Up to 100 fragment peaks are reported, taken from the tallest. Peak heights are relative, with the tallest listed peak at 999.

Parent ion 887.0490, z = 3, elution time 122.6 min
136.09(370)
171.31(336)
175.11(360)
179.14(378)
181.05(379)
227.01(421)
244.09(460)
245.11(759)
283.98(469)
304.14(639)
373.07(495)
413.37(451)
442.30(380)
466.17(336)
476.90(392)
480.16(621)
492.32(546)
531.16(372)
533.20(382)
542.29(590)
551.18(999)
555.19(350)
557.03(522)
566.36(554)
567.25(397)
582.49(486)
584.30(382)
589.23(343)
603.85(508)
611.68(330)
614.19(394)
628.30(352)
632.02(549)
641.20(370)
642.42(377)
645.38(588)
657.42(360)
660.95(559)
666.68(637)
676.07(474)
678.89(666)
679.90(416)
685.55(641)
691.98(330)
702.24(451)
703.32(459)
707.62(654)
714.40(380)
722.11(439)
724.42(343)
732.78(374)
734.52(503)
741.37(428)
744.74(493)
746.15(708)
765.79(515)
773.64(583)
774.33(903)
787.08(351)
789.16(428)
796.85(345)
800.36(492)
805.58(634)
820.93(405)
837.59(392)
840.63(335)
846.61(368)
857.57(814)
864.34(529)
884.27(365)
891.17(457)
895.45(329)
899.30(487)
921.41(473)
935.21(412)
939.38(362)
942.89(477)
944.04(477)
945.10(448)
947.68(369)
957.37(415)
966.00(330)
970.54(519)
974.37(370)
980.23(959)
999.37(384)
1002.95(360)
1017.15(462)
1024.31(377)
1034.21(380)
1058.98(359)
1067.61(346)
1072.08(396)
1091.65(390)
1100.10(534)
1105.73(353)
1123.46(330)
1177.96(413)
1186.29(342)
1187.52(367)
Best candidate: EEDDRLS(+79.97)EDDLDLLM(+15.99)ENAGVER (0.95)
Mods: phosphorylation on S7 and oxidation on M15; Molecular formula: C103H168N29O49PS; Monoisotopic mass: 2658.1004 Da; Bond coverage: 8 of 21; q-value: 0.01; Protein's organism: Saccharomyces cerevisiae; Neutral mass: 2658.125 Da; Stretches of unproven order: E1-D9, D10-L11, D12-L14, A18-V20
Ion assignments:
- 175.11: y1+
- 304.14: y2+
- 531.16: y5+
- 632.02: y11++
- 645.38: y6+
- 746.15: y13++
- 774.33: y7+
- 921.41: y8+

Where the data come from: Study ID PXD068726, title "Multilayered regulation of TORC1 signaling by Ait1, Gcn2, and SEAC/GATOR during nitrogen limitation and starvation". Taxonomy: Saccharomyces cerevisiae. The protein sample was treated with trypsin for digestion. Recorded on Orbitrap Fusion Lumos. Fragments were measured at unit resolution, so match them within 0.5 m/z.